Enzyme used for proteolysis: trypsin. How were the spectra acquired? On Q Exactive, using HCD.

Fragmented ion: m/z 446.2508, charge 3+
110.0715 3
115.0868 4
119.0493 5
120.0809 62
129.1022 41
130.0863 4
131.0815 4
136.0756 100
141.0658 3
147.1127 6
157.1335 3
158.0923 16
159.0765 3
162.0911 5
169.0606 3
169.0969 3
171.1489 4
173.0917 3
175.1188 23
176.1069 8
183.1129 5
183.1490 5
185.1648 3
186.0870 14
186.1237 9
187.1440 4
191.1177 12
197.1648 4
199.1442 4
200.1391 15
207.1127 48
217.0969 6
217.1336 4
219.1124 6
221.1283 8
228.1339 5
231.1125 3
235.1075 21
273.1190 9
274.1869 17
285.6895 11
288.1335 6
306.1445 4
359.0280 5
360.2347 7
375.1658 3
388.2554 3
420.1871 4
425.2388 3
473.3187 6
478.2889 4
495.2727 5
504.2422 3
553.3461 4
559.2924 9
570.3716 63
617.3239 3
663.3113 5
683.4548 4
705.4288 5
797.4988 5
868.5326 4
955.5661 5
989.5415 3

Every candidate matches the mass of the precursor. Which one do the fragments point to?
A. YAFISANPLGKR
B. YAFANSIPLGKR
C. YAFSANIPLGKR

C = YAFSANIPLGKR. b and y ions with a match: 8 for A, 9 for B and 11 for C.

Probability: 0.99
Fragment assignments:
ion	m/z
imm. F	120.0809
internal SA-CO	131.0815
imm. Y	136.0756
internal SA-H2O	141.0658
y1-NH3	158.0923
internal SA	159.0765
y1	175.1188
internal AN	186.0870
internal GK	186.1237
internal AF-CO	191.1177
internal NI-CO	200.1391
a2	207.1127
b2-H2O	217.0969
internal AF	219.1124
internal NI	228.1339
b2	235.1075
internal SAN	273.1190
y5(2+)	285.6895
internal AFS-H2O	288.1335
internal AFS	306.1445
y3	360.2347
internal FSAN	420.1871
y4	473.3187
y9(2+)	478.2889
y5-NH3	553.3461
y5	570.3716
y6	683.4548
y7	797.4988
y8	868.5326
y9	955.5661